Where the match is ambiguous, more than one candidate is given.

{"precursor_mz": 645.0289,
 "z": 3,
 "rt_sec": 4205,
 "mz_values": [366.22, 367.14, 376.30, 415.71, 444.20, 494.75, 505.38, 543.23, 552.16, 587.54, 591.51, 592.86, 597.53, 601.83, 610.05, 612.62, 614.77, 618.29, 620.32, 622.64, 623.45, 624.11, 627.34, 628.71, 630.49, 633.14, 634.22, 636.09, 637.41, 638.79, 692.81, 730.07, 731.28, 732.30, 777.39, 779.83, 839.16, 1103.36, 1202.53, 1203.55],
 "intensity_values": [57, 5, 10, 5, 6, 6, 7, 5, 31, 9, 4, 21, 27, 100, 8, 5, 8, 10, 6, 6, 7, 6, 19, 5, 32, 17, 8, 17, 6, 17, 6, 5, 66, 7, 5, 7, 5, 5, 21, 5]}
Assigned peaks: y1 at 376.30; y3 at 634.22; y4 at 731.28; y4 2+ at 366.22; y5 2+ at 415.71; y8 2+ at 587.54; b7 2+ at 494.75; b8 at 1103.36; b8 2+ at 552.16; b9 at 1202.53; b9 2+ at 601.83; b8-H2O 2+ at 543.23; b9-H2O 2+ at 592.86; a4 at 618.29; y4 iso1 at 732.30; b9 iso1 at 1203.55
Match: [+229.1629]-MTAILQTDVPEEK[+229.1629]
How sure: 99%
Calculated monoisotopic mass: 1932.0644 Da
Precursor mass error: +0.3 ppm
Intensity explained: 61%
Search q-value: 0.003
Measured neutral mass: 1932.065 Da

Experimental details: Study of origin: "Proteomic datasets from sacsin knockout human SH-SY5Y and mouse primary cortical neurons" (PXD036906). Organism(s): Mus musculus. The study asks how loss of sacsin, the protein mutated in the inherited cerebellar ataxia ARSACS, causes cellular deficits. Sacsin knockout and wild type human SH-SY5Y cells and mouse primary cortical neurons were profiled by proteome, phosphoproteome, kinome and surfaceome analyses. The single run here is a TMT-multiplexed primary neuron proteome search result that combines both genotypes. The proteins had been digested by trypsin. How were the ions fragmented? By CID. Fragment tolerance: 0.5 m/z.